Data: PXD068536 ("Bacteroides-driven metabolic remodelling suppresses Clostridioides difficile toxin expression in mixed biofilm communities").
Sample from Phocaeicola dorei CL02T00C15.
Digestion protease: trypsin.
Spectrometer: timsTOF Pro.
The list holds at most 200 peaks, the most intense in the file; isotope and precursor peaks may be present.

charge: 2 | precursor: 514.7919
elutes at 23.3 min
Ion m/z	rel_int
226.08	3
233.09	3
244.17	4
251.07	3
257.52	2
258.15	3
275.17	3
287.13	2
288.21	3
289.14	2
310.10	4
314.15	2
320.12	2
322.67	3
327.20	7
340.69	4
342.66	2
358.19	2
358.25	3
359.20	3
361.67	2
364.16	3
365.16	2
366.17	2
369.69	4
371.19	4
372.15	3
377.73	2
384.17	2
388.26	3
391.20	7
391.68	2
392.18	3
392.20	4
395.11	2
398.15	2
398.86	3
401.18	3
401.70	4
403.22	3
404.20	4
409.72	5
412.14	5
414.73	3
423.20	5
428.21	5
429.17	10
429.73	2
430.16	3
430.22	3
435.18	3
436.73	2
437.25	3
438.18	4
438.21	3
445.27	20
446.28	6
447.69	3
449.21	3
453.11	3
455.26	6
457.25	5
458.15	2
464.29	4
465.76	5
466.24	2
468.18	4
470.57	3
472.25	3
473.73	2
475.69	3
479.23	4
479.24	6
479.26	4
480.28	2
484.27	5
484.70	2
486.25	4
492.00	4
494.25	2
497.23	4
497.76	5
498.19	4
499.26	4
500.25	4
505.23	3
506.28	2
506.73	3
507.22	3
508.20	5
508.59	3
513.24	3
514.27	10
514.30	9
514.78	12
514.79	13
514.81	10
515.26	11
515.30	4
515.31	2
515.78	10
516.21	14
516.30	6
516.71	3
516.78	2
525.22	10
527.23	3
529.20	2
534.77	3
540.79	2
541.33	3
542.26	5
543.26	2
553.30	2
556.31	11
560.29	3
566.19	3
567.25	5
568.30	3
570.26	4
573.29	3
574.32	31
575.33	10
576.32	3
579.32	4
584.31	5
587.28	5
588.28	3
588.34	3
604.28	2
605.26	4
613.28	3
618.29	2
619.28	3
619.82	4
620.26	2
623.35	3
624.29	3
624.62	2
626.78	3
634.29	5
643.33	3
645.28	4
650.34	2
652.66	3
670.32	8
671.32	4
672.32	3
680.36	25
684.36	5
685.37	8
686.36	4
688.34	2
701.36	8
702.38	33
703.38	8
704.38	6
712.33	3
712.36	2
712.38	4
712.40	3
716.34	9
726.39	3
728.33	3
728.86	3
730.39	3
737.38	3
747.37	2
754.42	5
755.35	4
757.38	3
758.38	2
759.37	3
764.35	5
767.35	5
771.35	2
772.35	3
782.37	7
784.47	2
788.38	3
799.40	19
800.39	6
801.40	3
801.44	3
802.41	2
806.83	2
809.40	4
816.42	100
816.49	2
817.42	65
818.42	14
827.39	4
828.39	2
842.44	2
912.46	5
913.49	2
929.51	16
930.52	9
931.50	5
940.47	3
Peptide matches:
#1 VLNQEGLQK, 99%
Mods: none
Error: +3.0 ppm
Bonds covered: 7 of 8
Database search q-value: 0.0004
Species: Phocaeicola dorei
Measured neutral mass: 1027.569 Da
Residues the ladder does not order: Q8-K9
Fragment matches:
- y2+, 275.17
- b3+, 327.20
- int(NQE), 372.15
- y3+, 388.26
- int(QEGL), 428.21
- int(NQEG), 429.17
- b4-H2O+, 437.25
- y4+, 445.27
- y4+ iso1, 446.28
- b4+, 455.26
- prec-NH3++, 506.28
- prec++, 514.79
- y5-H2O+, 556.31
- y5+, 574.32
- y5+ iso1, 575.33
- y5+ iso2, 576.32
- b5+, 584.31
- b6-NH3+, 624.29
- y6-H2O+, 684.36
- y6+, 702.38
- y6+ iso1, 703.38
- y6+ iso2, 704.38
- b7-NH3+, 737.38
- b7+, 754.42
- y7-NH3+, 799.40
- y7+, 816.42
- y7+ iso1, 817.42
- y7+ iso2, 818.42
- y8-NH3+, 912.46
- y8+, 929.51